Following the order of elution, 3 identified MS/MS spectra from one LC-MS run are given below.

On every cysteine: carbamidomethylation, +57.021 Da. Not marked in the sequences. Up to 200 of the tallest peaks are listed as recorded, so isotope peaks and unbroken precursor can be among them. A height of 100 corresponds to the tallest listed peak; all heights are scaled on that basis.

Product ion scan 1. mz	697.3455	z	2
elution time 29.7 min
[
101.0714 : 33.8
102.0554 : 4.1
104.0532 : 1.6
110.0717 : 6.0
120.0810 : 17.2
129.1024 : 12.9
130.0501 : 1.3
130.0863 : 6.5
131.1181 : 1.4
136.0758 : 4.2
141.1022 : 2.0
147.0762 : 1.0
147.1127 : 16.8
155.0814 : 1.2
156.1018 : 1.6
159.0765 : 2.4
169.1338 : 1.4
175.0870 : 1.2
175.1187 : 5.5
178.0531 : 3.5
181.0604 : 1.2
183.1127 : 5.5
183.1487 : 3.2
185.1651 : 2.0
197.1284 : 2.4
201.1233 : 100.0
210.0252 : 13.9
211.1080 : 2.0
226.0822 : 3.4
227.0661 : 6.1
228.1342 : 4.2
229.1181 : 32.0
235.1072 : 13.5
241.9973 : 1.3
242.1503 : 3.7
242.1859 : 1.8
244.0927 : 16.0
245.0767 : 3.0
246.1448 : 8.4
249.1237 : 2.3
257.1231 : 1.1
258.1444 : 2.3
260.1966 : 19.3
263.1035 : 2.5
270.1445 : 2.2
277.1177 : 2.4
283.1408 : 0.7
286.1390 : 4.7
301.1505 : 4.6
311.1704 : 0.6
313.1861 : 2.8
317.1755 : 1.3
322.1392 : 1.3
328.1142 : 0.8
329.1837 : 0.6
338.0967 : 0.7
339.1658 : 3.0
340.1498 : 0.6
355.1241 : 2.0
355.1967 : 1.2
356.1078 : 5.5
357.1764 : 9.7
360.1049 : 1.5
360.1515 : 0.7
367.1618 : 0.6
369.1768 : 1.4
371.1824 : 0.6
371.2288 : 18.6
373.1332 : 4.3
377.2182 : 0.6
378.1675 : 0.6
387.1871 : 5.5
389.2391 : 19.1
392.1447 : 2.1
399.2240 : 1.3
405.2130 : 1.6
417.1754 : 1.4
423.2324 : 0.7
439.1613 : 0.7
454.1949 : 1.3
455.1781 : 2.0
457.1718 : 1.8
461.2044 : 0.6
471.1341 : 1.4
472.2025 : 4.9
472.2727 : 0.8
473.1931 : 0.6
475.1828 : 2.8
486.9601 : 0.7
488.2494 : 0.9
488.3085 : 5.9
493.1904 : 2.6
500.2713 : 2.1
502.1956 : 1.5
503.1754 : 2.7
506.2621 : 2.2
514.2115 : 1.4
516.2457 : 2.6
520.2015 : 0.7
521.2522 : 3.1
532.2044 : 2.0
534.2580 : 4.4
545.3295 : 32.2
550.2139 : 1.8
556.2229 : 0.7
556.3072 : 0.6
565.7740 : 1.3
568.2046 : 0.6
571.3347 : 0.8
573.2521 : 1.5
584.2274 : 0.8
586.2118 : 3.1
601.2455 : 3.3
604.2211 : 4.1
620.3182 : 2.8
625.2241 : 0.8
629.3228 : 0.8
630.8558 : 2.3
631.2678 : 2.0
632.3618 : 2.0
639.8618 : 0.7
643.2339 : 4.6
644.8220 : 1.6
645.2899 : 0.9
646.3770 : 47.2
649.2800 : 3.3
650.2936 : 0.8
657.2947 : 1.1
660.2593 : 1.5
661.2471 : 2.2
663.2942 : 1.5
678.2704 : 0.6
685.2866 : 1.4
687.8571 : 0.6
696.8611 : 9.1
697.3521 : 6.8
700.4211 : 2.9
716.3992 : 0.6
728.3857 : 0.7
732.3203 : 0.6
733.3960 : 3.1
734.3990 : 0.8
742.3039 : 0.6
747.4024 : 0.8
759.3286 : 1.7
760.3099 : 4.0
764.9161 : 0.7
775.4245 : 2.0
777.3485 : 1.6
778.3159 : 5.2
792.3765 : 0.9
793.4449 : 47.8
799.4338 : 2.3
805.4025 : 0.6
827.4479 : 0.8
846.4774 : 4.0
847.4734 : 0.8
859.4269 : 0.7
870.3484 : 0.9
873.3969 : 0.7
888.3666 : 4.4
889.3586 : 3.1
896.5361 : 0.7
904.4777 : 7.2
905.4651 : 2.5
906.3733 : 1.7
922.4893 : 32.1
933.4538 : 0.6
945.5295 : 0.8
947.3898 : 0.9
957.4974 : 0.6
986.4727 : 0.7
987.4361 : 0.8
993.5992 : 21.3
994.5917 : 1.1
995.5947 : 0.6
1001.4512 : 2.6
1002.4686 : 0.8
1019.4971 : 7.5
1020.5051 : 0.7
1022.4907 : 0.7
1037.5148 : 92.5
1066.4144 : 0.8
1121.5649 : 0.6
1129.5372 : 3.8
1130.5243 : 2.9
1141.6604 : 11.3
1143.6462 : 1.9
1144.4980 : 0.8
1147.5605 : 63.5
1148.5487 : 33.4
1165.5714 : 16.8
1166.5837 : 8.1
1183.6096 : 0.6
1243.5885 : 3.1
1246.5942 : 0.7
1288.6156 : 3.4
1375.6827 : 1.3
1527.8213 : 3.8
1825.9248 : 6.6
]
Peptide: DLQDEFTGVELK
Confidence in the match: high
Precursor error: -0.6 ppm
Bonds covered: 10 of 11
Organism: Acanthamoeba castellanii
Marked peaks: y1 at 147.1127 | y2 at 260.1966 | y3 at 389.2391 | y4 at 488.3085 | y5 at 545.3295 | y6 at 646.3770 | y7 at 793.4449 | y8 at 922.4893 | y9 at 1037.5148 | y10 at 1165.5714 | b2 at 229.1181 | b3 at 357.1764 | b4 at 472.2025 | b5 at 601.2455 | y1-H2O at 129.1024 | y1-NH3 at 130.0863 | y2-H2O at 242.1859 | y3-H2O at 371.2288 | y8-H2O at 904.4777 | y8-NH3 at 905.4651 | y9-H2O at 1019.4971 | y10-H2O at 1147.5605 | y10-NH3 at 1148.5487 | b2-H2O at 211.1080 | b3-H2O at 339.1658 | b3-NH3 at 340.1498 | b4-H2O at 454.1949 | b4-NH3 at 455.1781 | b8-H2O at 888.3666 | b8-NH3 at 889.3586 | b9-H2O at 987.4361 | a2 at 201.1233 | a3 at 329.1837 | a5 at 573.2521 | internal TG at 159.0765 | internal DE-H2O at 227.0661 | internal LQ at 242.1503 | internal QD at 244.0927 | internal DE at 245.0767 | internal FT at 249.1237 | internal TGV at 258.1444 | internal EF at 277.1177 | internal GVE at 286.1390 | internal QDE-H2O at 355.1241 | internal QDE at 373.1332 | internal EFT at 378.1675 | internal TGVE at 387.1871 | internal DEF at 392.1447 | internal GVEL at 399.2240 | internal FTGV at 405.2130 | internal DEFT at 493.1904 | internal QDEF at 520.2015 | immonium Q at 101.0714 | immonium E at 102.0554 | immonium F at 120.0810 | y9-H2O iso1 at 1020.5051 | y10 iso1 at 1166.5837

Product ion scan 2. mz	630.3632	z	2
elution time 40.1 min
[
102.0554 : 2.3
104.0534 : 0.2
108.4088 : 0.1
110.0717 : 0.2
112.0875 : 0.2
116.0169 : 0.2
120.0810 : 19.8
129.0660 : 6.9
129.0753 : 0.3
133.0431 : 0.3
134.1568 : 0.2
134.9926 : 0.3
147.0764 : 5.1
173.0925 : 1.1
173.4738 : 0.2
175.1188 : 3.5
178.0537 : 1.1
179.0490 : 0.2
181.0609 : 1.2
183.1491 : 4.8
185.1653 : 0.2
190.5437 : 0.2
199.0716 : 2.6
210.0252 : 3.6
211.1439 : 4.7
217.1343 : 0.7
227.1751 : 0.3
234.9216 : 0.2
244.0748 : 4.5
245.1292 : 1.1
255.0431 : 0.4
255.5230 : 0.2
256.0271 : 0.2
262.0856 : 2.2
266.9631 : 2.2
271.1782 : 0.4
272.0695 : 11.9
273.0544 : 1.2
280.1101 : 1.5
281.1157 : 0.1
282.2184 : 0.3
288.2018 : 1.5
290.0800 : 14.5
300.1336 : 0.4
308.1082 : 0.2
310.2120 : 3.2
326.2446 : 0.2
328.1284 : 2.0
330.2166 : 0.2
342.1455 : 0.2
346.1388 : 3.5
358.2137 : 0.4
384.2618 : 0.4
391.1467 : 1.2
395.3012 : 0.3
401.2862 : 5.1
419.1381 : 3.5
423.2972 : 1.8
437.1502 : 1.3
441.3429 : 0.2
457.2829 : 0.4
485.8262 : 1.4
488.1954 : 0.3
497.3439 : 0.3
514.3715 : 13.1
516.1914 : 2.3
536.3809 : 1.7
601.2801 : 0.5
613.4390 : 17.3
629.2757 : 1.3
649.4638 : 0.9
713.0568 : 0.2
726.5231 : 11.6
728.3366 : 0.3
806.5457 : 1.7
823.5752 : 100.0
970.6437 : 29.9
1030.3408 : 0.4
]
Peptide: ECFPLVILLR
Confidence in the match: high
Precursor error: +0.9 ppm
Bonds covered: 8 of 9
Organism: Acanthamoeba castellanii
Marked peaks: y1 at 175.1188 | y2 at 288.2018 | y3 at 401.2862 | y4 at 514.3715 | y5 at 613.4390 | y6 at 726.5231 | y7 at 823.5752 | y8 at 970.6437 | y8++ at 485.8262 | b2 at 290.0800 | b3 at 437.1502 | y2-NH3 at 271.1782 | y3-NH3 at 384.2618 | y4-NH3 at 497.3439 | y7-NH3 at 806.5457 | b2-H2O at 272.0695 | b3-H2O at 419.1381 | b4-H2O at 516.1914 | b6-H2O at 728.3366 | a1 at 102.0554 | a2 at 262.0856 | internal PL-CO at 183.1491 | internal PL at 211.1439 | internal FP-CO at 217.1343 | internal IL at 227.1751 | internal FP at 245.1292 | internal CF-CO at 280.1101 | internal CF at 308.1082 | internal PLV at 310.2120 | internal LVI at 326.2446 | internal FPL at 358.2137 | internal PLVI at 423.2972 | internal FPLV at 457.2829 | internal PLVIL at 536.3809 | internal PLVILL at 649.4638 | immonium R-NH3 at 112.0875 | immonium F at 120.0810 | immonium C(cam) at 133.0431 | internal CF-CO iso1 at 281.1157

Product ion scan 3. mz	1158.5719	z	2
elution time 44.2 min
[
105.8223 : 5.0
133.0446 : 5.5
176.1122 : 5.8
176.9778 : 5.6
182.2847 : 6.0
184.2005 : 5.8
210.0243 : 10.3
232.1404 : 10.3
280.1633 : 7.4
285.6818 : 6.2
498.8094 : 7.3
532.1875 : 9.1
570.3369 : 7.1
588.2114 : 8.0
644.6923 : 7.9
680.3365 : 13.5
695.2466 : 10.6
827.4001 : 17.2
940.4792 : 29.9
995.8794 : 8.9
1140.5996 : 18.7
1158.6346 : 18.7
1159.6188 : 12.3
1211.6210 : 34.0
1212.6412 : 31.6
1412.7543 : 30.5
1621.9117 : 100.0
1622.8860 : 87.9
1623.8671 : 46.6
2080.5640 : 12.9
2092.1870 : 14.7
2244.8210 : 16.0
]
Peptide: DAQGCYPISIASIIFYADVGR
Confidence in the match: fairly high
Precursor error: +1.6 ppm
Bonds covered: 8 of 20
Organism: Acanthamoeba castellanii
Marked peaks: y2 at 232.1404 | y6 at 680.3365 | y7 at 827.4001 | y8 at 940.4792 | y10 at 1140.5996 | y11 at 1211.6210 | y15 at 1621.9117 | b5 at 532.1875 | b6 at 695.2466 | immonium C(cam) at 133.0446

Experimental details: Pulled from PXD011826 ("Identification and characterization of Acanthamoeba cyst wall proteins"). Sample: Acanthamoeba castellanii str. Neff. The proteins had been digested by trypsin.